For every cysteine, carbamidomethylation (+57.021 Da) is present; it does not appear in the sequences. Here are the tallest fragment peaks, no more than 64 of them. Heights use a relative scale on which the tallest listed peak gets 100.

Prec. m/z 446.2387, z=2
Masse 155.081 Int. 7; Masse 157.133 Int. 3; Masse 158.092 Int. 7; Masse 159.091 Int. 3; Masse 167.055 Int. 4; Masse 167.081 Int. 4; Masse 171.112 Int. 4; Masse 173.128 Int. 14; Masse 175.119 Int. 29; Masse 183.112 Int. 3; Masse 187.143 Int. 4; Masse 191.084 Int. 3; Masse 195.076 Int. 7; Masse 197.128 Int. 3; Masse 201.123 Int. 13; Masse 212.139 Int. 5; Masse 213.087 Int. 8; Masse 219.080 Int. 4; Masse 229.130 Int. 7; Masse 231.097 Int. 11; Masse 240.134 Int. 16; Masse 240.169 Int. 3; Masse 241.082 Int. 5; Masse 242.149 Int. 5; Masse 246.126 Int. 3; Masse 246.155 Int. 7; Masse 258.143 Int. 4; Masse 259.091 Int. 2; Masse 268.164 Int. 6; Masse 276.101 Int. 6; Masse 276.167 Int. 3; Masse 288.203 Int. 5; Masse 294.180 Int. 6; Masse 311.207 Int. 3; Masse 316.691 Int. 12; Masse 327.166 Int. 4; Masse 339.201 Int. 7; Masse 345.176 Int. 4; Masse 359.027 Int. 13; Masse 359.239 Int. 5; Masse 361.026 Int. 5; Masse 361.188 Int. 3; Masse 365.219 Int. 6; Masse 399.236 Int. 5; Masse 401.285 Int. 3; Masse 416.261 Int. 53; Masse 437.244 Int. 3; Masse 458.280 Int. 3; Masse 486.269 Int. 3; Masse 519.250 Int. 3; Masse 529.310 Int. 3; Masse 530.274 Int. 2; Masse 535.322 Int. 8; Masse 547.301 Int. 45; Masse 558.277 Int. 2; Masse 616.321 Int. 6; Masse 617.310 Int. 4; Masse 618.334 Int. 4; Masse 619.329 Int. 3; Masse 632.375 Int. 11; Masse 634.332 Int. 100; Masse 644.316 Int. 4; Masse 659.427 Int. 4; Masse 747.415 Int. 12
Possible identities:
1. GSLSMGLAR [0.99]
PTMs: none
Chemical formula: C36H66N12O12S
Error: -1.7 ppm
Intensity explained: 65%
Cleavages seen: 7 of 8
Protein's organism: Ruegeria pomeroyi
Assigned peaks:
175.119,y1
246.155,y2
359.239,y3
416.261,y4
547.301,y5
634.332,y6
747.415,y7
258.143,b3
345.176,b4
158.092,y1-NH3
229.130,y2-NH3
399.236,y4-NH3
530.274,y5-NH3
616.321,y6-H2O
617.310,y6-NH3
240.134,b3-H2O
327.166,b4-H2O
171.112,internal-GL
173.128,internal-SL-CO
183.112,internal-SL-H2O
191.084,internal-SM-CO
201.123,internal-SL
219.080,internal-SM
242.149,internal-GLA
276.101,internal-SMG

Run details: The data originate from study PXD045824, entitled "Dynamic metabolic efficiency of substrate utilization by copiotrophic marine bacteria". The study covers Alteromonas macleodii and Ruegeria pomeroyi DSS-3. Digestion: trypsin. Data acquired on Orbitrap Fusion.